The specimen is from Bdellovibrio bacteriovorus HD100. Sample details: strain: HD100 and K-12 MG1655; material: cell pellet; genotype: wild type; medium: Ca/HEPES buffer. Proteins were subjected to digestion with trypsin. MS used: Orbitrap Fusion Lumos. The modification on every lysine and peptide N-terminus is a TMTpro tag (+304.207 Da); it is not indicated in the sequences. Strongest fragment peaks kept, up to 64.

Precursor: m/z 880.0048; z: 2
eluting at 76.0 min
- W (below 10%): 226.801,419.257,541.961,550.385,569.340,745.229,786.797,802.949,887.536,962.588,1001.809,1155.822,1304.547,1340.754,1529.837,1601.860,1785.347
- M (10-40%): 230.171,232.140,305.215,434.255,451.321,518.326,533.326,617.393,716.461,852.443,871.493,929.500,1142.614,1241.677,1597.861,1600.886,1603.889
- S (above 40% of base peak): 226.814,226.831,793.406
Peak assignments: 232.140 y2; 929.500 y9; 1142.614 y11; 1241.677 y12; 1340.754 y13; 419.257 b1; 518.326 b2; 617.393 b3; 716.461 b4; 871.493 prec-17^2+; 305.215 tag ion
Best hit: NVVVNGLVLAEDGR - very strong
PTMs: only the fixed ones
Chemical formula: C70[13C]7H132N20[15N]2O24
Share of listed intensity explained: 24%
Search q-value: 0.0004
Protein: Isoleucine--tRNA ligase (ileS, Q6MKX0)
Position in protein: 589-602
Species: Bdellovibrio bacteriovorus
Neutral mass: 1757.995 Da